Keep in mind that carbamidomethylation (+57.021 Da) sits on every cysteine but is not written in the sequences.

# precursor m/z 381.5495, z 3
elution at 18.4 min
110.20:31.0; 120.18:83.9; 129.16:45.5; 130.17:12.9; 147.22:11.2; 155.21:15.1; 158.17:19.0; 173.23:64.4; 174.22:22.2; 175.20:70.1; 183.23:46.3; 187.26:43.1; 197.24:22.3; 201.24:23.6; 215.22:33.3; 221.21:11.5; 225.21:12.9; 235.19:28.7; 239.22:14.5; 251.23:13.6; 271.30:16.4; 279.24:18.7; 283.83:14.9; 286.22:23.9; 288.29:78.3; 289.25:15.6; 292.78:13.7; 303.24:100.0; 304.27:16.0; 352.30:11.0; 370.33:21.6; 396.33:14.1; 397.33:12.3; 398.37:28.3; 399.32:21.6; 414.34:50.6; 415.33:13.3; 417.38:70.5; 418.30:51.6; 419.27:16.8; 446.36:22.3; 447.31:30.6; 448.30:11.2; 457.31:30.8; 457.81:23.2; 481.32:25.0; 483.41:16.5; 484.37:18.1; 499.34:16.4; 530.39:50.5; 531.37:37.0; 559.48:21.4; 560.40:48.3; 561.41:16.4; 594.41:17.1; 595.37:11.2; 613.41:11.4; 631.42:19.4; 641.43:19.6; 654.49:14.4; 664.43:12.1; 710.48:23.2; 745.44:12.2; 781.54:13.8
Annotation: 175.20 (y1 +R), 303.24 (y2 +Q), 418.30 (y3 +D), 745.44 (y6 +TII), 398.37 (b3 +FIH), 499.34 (b4 +T), 158.17 (y1-NH3), 286.22 (y2-NH3), 481.32 (b4-H2O), 594.41 (b5-H2O), 370.33 (a3), 110.20 (imm. H), 120.18 (imm. F), 419.27 (y3 isotope)
Peptide candidates:
1. FIHTIIDQR 99%
Modified residues: none
Theoretical neutral mass: 1141.6244 Da
Error: +2.0 ppm
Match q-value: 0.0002
Observed mass: 1141.627 Da
Order not fixed by the main ion series: F1-H3

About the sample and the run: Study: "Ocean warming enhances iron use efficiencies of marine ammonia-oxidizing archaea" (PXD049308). The analysed material came from Nitrosopumilus maritimus SCM1. The protein sample was treated with trypsin for digestion. The spectra were recorded on Orbitrap Fusion. Low-resolution MS/MS; allow 0.5 m/z on fragment masses.